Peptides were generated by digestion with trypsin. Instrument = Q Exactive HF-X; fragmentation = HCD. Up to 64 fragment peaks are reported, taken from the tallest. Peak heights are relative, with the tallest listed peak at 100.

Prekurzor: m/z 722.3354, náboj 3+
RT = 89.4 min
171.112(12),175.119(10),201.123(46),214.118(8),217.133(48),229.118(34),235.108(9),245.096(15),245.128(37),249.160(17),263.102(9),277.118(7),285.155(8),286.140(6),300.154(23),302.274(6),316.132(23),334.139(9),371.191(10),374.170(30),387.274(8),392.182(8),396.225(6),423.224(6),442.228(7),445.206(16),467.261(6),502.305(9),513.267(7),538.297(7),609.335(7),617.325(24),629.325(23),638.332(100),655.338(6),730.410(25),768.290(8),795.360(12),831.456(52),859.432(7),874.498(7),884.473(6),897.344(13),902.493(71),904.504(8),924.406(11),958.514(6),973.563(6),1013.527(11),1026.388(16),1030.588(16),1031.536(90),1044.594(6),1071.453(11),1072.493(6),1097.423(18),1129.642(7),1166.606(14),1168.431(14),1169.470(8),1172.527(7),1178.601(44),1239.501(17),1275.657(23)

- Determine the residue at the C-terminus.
  K, lysine.

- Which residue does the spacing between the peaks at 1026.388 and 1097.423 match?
  The spacing comes out at 71.035. That corresponds to alanine (A), residue mass 71.037.

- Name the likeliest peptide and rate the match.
  DLAAAAAAATVAAAEEDDDFEK
Reliability: very high, 99%

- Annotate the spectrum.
  a2 (201.123) | b2 (229.118) | b3 (300.154) | b4 (371.191) | y3 (423.224) | b5 (442.228) | b6 (513.267) | b8 (655.338) | y7 (897.344) | y19-18^2 (924.406) | y8 (1026.388) | y9 (1097.423) | y11 (1239.501)

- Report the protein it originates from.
  Similar to Polyadenylate-binding protein 2 (Poly(A)-binding protein 2) (Poly(A)-binding protein II) (PABII) (Polyadenylate-binding nuclear protein 1) (Nuclear poly(A)-binding protein 1) (Esi_0016_0160, D7FLM6), residues 44 to 65.

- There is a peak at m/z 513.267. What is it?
  mz=513.267; ion=b6; description=the first 6 residues (DLAAAA), charge 1+

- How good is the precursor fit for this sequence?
  That is an error of +1.7 ppm, since the calculated m/z is 722.3342.

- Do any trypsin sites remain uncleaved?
  It has none.